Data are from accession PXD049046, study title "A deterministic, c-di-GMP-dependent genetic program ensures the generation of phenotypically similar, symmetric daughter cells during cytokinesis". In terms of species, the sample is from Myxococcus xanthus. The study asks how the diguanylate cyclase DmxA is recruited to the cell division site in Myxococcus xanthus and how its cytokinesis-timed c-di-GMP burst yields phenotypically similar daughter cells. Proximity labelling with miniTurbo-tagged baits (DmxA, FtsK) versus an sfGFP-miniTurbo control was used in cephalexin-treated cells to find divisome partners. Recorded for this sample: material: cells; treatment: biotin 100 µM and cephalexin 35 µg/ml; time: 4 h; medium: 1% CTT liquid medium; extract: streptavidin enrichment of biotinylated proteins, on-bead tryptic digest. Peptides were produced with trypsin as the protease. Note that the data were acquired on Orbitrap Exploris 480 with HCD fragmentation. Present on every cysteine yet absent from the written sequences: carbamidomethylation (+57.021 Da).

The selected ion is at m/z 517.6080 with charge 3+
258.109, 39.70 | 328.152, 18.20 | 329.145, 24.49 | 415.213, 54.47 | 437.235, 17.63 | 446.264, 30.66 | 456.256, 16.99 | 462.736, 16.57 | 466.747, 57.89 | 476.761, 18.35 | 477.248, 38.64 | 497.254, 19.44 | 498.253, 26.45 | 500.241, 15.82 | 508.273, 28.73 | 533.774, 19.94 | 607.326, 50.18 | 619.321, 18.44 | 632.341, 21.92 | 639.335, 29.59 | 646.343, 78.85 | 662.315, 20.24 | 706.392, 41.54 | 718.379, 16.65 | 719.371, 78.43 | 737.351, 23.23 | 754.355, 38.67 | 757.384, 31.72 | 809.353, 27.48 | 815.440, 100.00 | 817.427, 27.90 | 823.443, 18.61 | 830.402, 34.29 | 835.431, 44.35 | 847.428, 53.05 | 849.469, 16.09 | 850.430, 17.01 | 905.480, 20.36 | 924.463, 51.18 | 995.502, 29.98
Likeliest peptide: MKPEIHPVYPPSR, strong
Mods: none
Monoisotopic mass: 1549.8075 Da
Precursor mass error: -3.4 ppm
Bonds covered: 6 of 12
Protein: Large ribosomal subunit protein bL31 (rpmE, Q1D230)
Protein positions: 1-13
Taxon: Myxococcus xanthus
Precursor neutral mass: 1549.802 Da
Peak assignments: 815.44 [y7] | 646.34 [y11++] | 466.75 [b8++] | 477.25 [internal PEIH] | 619.32 [y5] | 476.76 [y8++] | 456.26 [y4] | 718.38 [y6]
Apparently also in the isolation window: IIADAAAGLDAAHNAR (3+, m/z 517.27): 497.25 [y4] | 639.34 [y6] | 754.36 [y7] | 924.46 [y9] | 995.50 [y10]